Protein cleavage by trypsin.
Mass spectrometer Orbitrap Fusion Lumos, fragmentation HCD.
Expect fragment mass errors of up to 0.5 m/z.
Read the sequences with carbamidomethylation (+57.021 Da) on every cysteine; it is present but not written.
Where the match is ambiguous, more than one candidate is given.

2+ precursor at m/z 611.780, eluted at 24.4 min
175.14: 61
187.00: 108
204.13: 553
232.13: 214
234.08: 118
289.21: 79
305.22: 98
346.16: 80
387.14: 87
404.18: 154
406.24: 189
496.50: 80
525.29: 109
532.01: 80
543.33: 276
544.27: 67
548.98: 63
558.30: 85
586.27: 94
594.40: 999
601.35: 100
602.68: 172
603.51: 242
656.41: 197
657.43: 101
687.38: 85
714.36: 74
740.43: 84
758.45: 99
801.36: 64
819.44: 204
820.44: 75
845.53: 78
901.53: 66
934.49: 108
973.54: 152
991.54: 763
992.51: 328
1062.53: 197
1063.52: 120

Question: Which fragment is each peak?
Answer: 234.08 = y2+, 305.22 = y3+, 406.24 = y4+, 543.33 = y5+, 656.41 = y6+, 819.44 = y7+, 934.49 = y8+, 991.54 = y9+, 496.50 = y9++, 1062.53 = y10+, 532.01 = y10++, 232.13 = b2+, 289.21 = b3+, 404.18 = b4+, 525.29 = y5-H2O+, 801.36 = y7-H2O+, 973.54 = y9-H2O+, 387.14 = b4-NH3+, 204.13 = a2+, 602.68 = parent-H2O++, 544.27 = y5+ 13C, 657.43 = y6+ 13C, 820.44 = y7+ 13C, 992.51 = y9+ 13C, 1063.52 = y10+ 13C

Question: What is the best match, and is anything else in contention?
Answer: {"CAGDYLHTASK": "firm, 99%"}